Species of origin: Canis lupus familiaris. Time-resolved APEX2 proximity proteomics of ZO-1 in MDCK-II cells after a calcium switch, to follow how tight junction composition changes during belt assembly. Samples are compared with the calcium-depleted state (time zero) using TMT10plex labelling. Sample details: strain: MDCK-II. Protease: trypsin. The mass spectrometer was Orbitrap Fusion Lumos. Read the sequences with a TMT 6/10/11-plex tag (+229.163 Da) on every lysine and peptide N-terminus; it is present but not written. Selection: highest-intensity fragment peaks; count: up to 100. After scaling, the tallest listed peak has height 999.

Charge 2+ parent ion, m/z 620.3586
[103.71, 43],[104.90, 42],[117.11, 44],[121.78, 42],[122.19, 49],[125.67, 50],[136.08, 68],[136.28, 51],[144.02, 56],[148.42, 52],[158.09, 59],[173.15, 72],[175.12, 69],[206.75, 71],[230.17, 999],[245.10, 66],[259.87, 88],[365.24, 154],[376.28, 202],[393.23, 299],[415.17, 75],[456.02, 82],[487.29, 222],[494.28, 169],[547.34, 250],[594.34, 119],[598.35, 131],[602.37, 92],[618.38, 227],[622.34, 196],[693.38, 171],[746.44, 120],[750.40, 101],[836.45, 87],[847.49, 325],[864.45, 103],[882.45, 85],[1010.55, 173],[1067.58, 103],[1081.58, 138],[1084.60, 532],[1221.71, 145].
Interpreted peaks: y1+ at 376.28, y3+ at 547.34, y4+ at 618.38, y5+ at 746.44, y6+ at 847.49, b1+ at 393.23, b2+ at 494.28, b3+ at 622.34, b4+ at 693.38, b5+ at 750.40, b6+ at 864.45, a1+ at 365.24, a3+ at 594.34, a6+ at 836.45, imm(Y) at 136.08, intact tag at 230.17
Proposed peptide: YTQAGNK 0.99
Mods: only the fixed ones; Intensity explained: 58%; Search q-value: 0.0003